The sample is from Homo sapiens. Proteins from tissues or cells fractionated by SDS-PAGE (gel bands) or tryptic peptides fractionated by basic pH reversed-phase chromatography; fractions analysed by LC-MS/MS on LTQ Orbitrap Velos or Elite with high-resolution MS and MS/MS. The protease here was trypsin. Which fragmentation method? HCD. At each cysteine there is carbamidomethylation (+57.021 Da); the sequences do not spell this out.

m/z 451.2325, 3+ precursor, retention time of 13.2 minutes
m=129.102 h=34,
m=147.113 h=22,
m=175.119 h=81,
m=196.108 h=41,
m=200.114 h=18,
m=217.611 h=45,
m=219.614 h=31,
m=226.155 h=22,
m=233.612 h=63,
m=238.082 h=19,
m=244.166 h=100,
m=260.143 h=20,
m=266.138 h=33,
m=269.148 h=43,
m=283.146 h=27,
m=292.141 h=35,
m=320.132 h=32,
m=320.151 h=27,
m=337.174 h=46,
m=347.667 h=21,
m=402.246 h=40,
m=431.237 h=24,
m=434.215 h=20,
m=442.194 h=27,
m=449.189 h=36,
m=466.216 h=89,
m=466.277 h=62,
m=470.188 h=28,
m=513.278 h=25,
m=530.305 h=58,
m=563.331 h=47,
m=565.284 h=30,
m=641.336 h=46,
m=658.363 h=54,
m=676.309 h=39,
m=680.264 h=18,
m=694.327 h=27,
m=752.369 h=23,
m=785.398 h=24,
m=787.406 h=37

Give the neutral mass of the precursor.
Result 1350.676 Da; calc: (m/z − 1.00728) × 3.

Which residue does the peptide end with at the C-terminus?
Arginine, i.e. R.

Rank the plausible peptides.
(+43.01)-RHEVEQQNIR 99%

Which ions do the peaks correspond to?
175.119 is y(1) | 200.114 is b(1) | 233.612 is b(3)^2 | 283.146 is b(4)^2 | 320.151 is b(2)-17 | 337.174 is b(2) | 347.667 is b(5)^2 | 402.246 is y(3) | 449.189 is b(3)-17 | 466.216 is b(3) | 513.278 is y(4)-17 | 530.305 is y(4) | 565.284 is b(4) | 641.336 is y(5)-17 | 658.363 is y(5) | 694.327 is b(5) | 787.406 is y(6)

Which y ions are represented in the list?
y1, y3, y4, y5 and y6.